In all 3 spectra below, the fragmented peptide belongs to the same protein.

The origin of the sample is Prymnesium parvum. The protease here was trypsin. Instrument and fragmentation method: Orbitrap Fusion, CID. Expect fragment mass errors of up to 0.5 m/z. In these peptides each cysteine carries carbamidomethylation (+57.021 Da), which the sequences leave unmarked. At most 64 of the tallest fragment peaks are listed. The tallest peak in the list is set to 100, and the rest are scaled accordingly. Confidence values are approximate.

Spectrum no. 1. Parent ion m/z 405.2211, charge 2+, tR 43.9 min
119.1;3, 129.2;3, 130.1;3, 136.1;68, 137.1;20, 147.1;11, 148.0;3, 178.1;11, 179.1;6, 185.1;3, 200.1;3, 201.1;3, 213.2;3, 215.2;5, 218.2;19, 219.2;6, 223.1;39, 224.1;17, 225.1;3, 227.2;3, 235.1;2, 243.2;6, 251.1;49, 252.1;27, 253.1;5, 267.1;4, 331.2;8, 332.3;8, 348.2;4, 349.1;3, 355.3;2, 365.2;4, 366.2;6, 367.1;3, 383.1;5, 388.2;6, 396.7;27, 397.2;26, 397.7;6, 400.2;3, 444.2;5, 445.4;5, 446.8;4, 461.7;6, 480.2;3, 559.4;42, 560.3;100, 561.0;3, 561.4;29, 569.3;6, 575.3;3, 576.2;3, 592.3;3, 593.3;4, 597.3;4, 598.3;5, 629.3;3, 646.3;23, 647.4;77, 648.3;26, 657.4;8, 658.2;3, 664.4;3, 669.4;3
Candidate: YSDLLAK
Match probability: 0.99
Ion assignments: y1 (147.1); y2-H2O (200.1); y2-NH3 (201.1); y2 (218.2); a2 (223.1); b2 (251.1); y3 (331.2); b3-H2O (348.2); b3 (366.2); p-NH3++ (397.2); y4 (444.2); y5 (559.4); b5 (592.3); y6 (646.3)

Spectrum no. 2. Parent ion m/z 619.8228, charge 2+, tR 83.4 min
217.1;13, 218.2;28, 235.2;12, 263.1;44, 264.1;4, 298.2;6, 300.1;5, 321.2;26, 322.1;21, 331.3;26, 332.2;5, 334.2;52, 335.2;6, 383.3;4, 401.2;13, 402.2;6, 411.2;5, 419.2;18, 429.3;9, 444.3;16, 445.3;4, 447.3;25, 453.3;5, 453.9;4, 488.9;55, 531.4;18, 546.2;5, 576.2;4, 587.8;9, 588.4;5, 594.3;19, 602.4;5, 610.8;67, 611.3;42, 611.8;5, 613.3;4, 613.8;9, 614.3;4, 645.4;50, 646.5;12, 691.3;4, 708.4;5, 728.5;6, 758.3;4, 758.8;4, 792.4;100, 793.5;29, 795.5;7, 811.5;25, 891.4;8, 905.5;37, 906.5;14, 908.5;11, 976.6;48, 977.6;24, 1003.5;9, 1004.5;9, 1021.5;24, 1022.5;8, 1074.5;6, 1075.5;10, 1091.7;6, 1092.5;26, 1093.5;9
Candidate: FDALM[Oxidation]NSLLAK
Match probability: 0.99
Ion assignments: y2 (218.2); a2 (235.2); b2 (263.1); y3 (331.3); b3 (334.2); a4 (419.2); b4-H2O (429.3); y4 (444.3); y4 isotope (445.3); b4 (447.3); y8++ (453.3); y9++ (488.9); y5 (531.4); y10++ (546.2); b5-H2O (576.2); b5 (594.3); p-H2O++ (610.8); y6 (645.4); y6 isotope (646.5); b6-NH3 (691.3); b6 (708.4); y7 (792.4); y7 isotope (793.5); b8-NH3 (891.4); y8 (905.5); y8 isotope (906.5); b8 (908.5); y9 (976.6); y9 isotope (977.6); b9-H2O (1003.5); b9-NH3 (1004.5); b9 (1021.5); b9 isotope (1022.5); b10-NH3 (1075.5); y10 (1091.7); b10 (1092.5); b10 isotope (1093.5)

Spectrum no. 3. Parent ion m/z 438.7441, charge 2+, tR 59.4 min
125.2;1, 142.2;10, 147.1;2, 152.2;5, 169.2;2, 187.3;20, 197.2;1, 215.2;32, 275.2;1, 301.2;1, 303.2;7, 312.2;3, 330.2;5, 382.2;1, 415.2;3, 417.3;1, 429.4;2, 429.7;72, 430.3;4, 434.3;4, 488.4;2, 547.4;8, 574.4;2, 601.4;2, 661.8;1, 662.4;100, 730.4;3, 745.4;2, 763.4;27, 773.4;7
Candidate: LTDLMGVK
Match probability: 0.99
Ion assignments: y1 (147.1); a2 (187.3); b2-H2O (197.2); b2 (215.2); y3 (303.2); b3-H2O (312.2); b3 (330.2); a4 (415.2); p-H2O++ (429.7); y4 (434.3); y5 (547.4); b5 (574.4); y6 (662.4); b7 (730.4); y7-H2O (745.4); y7 (763.4)

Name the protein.
DUF6815 domain-containing protein (AB1Y20_002247, A0AB34J8L2).

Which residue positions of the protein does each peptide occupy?
FDALMNSLLAK (164-174), YSDLLAK (373-379), LTDLMGVK (462-469).

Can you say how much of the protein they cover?
5%, that is 26 of 479 residues.